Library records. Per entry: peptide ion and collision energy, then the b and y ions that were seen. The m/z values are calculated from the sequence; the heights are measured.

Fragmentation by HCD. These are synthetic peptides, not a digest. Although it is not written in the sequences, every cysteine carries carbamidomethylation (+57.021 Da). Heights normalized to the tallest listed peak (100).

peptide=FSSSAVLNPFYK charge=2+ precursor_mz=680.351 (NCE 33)
147.113(90) = y1
235.108(71) = b2
310.176(38) = y2
476.269(16) = y8²⁺
554.297(100) = y4
668.340(42) = y5
781.424(80) = y6
880.493(64) = y7
1038.562(43) = y9
1125.594(45) = y10

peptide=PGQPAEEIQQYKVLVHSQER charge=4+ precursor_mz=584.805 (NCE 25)
155.081(4) = b2
175.119(3) = y1
283.140(39) = b3
328.659(6) = y5²⁺
378.193(1) = y6²⁺
380.193(2) = b4
432.220(1) = y3
434.735(1) = y7²⁺
451.230(2) = b5
484.270(3) = y8²⁺
505.607(3) = y12³⁺
519.252(8) = y4
543.302(8) = y13³⁺
548.317(3) = y9²⁺
586.316(4) = y14³⁺
606.656(3) = b16³⁺
629.330(2) = y15³⁺
629.849(5) = y10²⁺
653.009(5) = y16³⁺
656.311(6) = y5
685.360(100) = y17³⁺
693.878(5) = y11²⁺
709.315(8) = b7
728.047(2) = y18³⁺
734.875(3) = b13²⁺
747.054(3) = y19³⁺
757.907(6) = y12²⁺
791.417(2) = b14²⁺
814.449(2) = y13²⁺
822.399(2) = b8
840.951(1) = b15²⁺
878.971(2) = y14²⁺
943.492(3) = y15²⁺
979.010(2) = y16²⁺
1027.537(5) = y17²⁺

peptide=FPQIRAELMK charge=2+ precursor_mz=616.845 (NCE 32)
147.113(100) = y1
245.128(12) = b2
278.153(19) = y2
391.237(7) = y3
486.271(9) = b4
543.310(79) = y9²⁺
642.372(9) = b5
842.452(35) = b7
860.502(26) = y7
955.536(33) = b8
988.561(27) = y8
1085.614(12) = y9
1086.576(27) = b9

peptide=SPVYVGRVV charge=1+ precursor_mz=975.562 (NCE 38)
185.092(45) = b2
217.155(7) = y2
284.160(100) = b3
373.256(5) = y3
430.277(12) = y4
447.224(70) = b4
529.346(8) = y5
546.292(26) = b5
692.409(9) = y6
759.415(33) = b7
858.483(4) = b8
888.530(8) = y8

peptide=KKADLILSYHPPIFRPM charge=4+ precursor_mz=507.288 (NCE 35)
129.102(28) = b2²⁺
150.058(7) = y1
222.134(6) = b4²⁺
247.111(6) = y2
257.197(8) = b2
278.676(13) = b5²⁺
328.234(2) = b3
335.218(8) = b6²⁺
380.712(11) = y6²⁺
390.561(1) = b10³⁺
391.760(1) = b7²⁺
403.212(2) = y3
429.239(64) = y7²⁺
443.261(15) = b4
453.241(2) = y11³⁺
497.768(28) = y8²⁺
550.281(7) = y4
556.345(57) = b5
579.300(4) = y9²⁺
585.338(2) = b10²⁺
622.816(40) = y10²⁺
663.365(3) = y5
669.429(30) = b6
679.358(63) = y11²⁺
682.390(1) = b12²⁺
735.900(4) = y12²⁺
760.417(23) = y6
782.513(1) = b7
857.470(100) = y7
869.545(1) = b8
994.529(3) = y8
1032.609(1) = b9

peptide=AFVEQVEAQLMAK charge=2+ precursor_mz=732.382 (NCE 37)
147.113(26) = y1
218.150(22) = y2
219.113(100) = b2
318.181(19) = b3
349.190(27) = y3
462.274(32) = y4
590.333(6) = y5
661.370(26) = y6
790.413(36) = y7
889.481(20) = y8
1017.540(5) = y9
1146.582(12) = y10